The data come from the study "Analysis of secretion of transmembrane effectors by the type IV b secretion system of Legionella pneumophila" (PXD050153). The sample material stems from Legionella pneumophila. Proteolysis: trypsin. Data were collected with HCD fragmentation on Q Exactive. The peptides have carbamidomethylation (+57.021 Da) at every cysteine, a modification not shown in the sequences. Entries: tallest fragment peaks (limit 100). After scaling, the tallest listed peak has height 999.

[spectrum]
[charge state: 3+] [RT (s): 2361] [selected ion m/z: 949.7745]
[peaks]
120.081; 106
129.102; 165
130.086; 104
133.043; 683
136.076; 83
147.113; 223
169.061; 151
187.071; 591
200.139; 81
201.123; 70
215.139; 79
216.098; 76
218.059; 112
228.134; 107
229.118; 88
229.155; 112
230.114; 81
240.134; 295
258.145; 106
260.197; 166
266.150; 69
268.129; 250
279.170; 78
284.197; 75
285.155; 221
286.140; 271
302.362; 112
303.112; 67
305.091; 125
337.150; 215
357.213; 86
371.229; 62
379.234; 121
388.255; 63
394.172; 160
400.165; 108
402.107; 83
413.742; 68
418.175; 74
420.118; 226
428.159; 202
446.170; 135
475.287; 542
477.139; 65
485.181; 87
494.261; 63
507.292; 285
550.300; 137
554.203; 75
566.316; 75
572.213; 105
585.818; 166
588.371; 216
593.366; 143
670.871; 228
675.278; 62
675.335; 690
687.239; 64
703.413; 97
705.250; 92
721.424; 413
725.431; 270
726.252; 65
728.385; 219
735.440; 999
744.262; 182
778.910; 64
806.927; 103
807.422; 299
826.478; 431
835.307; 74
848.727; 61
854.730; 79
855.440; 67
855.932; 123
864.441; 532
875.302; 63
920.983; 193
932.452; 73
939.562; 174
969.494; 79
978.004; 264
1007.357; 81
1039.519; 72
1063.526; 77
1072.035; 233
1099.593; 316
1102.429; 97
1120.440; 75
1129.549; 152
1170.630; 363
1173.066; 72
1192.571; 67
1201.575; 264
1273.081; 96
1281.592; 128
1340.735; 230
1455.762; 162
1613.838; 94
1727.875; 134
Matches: {"EGVCGSDGMNINGTN[Deamidated]GLACITHISQLK": "50%", "EGVCGSDGMNINGTN[Deamidated]GLACITHLSQLK": "50%"}
Observed mass: 2846.302 Da
Peak assignments, assuming the first:
133.043  imm. C(cam)
187.071  b(2)
475.287  y(4)
864.441  y(16)^2
826.478  y(7)
1170.630  y(10)
1099.593  y(9)
807.422  y(15)^2
286.140  b(3)
725.431  y(6)
978.004  y(18)^2
1201.575  y(23)^2
268.129  b(3)-H2O
1072.035  y(20)^2
1340.735  y(12)
670.871  y(12)^2
420.118  int CGSD
147.113  y(1)
285.155  int ING
728.385  y(13)^2
588.371  y(5)
428.159  b(4)-H2O
920.983  y(17)^2
744.262  b(8)-H2O
939.562  y(8)
260.197  y(2)
585.818  y(10)^2
129.102  y(1)-H2O
1455.762  y(13)
1129.549  y(21)^2
169.061  b(2)-H2O
550.300  y(9)^2
446.170  b(4)
1727.875  y(16)
1281.592  y(24)^2
305.091  int CGS
855.932  y(16)-NH3^2
218.059  int CG
228.134  int NI
258.145  a(3)
572.213  b(6)-H2O
130.086  y(1)-NH3
1102.429  b(11)-H2O
1273.081  y(24)-NH3^2
1613.838  y(15)
705.250  b(7)
485.181  b(5)-H2O
200.139  int NI-CO
1007.357  b(10)
215.139  int IT
969.494  y(18)-NH3^2
854.730  y(24)^3
1063.526  y(20)-NH3^2
216.098  int SQ
1120.440  b(11)
418.175  a(4)
1173.066  y(22)^2
201.123  int IS
413.742  y(7)^2
303.112  int GMN
855.440  y(16)-H2O^2
1192.571  y(23)-H2O^2
687.239  b(7)-H2O
778.910  y(14)^2
388.255  y(3)
875.302  b(9)-H2O
371.229  y(3)-NH3